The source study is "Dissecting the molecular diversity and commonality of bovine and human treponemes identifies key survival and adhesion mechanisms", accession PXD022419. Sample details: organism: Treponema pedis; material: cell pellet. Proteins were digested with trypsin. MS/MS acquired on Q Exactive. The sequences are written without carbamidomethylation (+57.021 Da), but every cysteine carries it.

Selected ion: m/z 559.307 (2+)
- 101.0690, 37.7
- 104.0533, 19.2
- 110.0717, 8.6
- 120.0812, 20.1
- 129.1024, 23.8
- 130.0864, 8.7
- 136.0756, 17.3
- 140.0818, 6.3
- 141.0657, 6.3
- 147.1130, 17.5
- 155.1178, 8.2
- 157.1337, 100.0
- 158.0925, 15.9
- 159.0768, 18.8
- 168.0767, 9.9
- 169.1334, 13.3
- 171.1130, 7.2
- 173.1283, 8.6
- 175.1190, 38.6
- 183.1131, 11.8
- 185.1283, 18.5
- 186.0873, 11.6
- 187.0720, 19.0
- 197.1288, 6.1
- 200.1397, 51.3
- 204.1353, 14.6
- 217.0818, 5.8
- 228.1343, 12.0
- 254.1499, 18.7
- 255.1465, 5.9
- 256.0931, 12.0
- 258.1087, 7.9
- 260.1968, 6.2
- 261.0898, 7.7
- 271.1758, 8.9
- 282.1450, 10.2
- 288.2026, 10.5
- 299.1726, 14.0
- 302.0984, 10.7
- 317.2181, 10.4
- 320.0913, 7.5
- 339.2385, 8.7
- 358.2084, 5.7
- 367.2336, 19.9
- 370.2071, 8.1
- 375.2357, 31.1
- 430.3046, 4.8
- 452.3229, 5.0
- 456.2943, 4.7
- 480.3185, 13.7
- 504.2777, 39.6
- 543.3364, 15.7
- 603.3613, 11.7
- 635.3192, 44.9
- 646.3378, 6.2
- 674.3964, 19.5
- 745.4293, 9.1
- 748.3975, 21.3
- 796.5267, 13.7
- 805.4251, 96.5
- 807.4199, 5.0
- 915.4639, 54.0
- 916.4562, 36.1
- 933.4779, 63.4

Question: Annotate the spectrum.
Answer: imm. M 104.0533 | a2 157.1337 | y1-NH3 158.0925 | internal GL 171.1130 | y1 175.1190 | b2 185.1283 | internal QG 186.0873 | internal ES 217.0818 | internal ME 261.0898 | y2-NH3 271.1758 | y2 288.2026 | internal IQG 299.1726 | y3-NH3 358.2084 | b4 370.2071 | y3 375.2357 | y4 504.2777 | y5 635.3192 | y6 748.3975 | y7 805.4251 | y8-H2O 915.4639 | y8-NH3 916.4562 | y8 933.4779

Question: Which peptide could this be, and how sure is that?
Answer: AIQGLMESLR
Probability correct: 0.99
Likely interfering peptide: DADAAAFAIPR/2 at m/z 559.29, with b2 187.0720 | b3 302.0984 | y4 456.2943 | y5 603.3613 | y6 674.3964